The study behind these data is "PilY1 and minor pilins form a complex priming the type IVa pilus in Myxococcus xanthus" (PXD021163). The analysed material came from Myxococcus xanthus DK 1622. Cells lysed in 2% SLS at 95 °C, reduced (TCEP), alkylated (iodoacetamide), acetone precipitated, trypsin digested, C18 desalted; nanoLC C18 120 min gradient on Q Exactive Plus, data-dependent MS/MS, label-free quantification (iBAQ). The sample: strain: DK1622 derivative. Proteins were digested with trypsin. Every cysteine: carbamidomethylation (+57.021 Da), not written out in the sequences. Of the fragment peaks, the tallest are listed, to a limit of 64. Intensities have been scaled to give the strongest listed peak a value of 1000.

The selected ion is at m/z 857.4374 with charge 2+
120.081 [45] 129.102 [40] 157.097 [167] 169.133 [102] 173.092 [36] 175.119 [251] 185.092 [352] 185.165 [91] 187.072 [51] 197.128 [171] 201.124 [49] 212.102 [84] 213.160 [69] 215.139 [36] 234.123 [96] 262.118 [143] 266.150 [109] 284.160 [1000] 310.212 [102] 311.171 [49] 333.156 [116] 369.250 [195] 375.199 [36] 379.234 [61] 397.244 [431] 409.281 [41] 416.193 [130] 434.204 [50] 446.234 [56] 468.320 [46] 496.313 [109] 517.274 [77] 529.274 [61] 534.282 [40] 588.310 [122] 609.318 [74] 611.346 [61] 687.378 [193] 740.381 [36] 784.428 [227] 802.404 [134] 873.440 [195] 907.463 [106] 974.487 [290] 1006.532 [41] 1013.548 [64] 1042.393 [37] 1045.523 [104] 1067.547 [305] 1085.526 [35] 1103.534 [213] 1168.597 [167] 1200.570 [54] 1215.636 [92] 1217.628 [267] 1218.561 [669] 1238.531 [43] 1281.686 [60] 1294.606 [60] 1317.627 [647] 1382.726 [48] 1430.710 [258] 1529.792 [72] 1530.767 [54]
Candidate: SPVIVDETADVAAAAER - 99%
Error: +1.3 ppm
Bond coverage: 14 of 16
Explained peaks: {"y1": 175.119, "y3": 375.199, "y4": 446.234, "y5": 517.274, "y6": 588.310, "y7": 687.378, "y8": 802.404, "y9": 873.440, "y10": 974.487, "y11": 1103.534, "y12": 1218.561, "y13": 1317.627, "y14": 1430.710, "y15": 1529.792, "b2": 185.092, "b3": 284.160, "b4": 397.244, "b5": 496.313, "b7": 740.381, "y11-H2O": 1085.526, "b3-H2O": 266.150, "b4-H2O": 379.234, "a2": 157.097, "a4": 369.250, "a5": 468.320, "int PV-CO": 169.133, "int TA": 173.092, "int VI-CO": 185.165, "int AD": 187.072, "int PV": 197.128, "int VI": 213.160, "int PVI": 310.212, "int PVIV": 409.281}